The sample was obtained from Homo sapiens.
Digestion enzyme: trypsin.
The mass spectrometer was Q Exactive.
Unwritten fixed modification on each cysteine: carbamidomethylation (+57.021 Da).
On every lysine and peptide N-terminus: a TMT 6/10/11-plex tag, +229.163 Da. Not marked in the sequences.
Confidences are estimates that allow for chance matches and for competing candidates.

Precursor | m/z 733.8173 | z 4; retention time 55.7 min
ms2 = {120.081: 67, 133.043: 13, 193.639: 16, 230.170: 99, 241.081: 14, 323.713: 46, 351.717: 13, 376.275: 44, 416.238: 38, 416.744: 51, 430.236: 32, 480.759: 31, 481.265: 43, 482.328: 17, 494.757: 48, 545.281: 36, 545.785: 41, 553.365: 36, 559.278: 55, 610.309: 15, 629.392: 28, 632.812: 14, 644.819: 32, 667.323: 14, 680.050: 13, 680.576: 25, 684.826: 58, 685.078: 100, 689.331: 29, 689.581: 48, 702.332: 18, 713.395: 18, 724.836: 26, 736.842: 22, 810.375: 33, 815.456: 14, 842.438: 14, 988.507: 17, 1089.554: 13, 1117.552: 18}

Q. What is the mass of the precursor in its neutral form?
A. Taking the proton mass 1.00728 off the m/z and then multiplying by 4 gives 2931.240 Da.

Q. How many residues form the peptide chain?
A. Number of residues: 20.

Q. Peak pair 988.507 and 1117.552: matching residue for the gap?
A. Here the gap is 129.045, a match for glutamate (E) with its residue mass of 129.043.

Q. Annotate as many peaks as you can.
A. 376.28 is y1 +K, 323.71 is y4^2 +GGR, 416.74 is y6^2 +GE, 481.27 is y7^2 +E, 545.79 is y8^2 +E, 610.31 is y9^2 +E, 193.64 is b1^2 +R, 430.24 is b5^2, 988.51 is b6 +E, 494.76 is b6^2, 1117.55 is b7 +E, 559.28 is b7^2, 632.81 is b8^2 +F, 629.39 is y4-NH3, 815.46 is y6-NH3, 644.82 is y10-H3PO4^2, 702.33 is y11-H3PO4^2, 482.33 is b2-NH3, 553.37 is b3-NH3, 713.40 is b4-NH3, 842.44 is b5-NH3, 667.32 is b9-H3PO4^2, 724.84 is b10-H3PO4^2, 1089.55 is a7, 120.08 is immonium F, 133.04 is immonium C(cam), 230.17 is cleaved tag

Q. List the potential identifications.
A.
#1 RIACEEEFS[Phospho]DS[Phospho]EEEGEGGRK (99%)

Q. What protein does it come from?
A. Histone deacetylase 1 (HDAC1, Q13547), residues 413 to 432.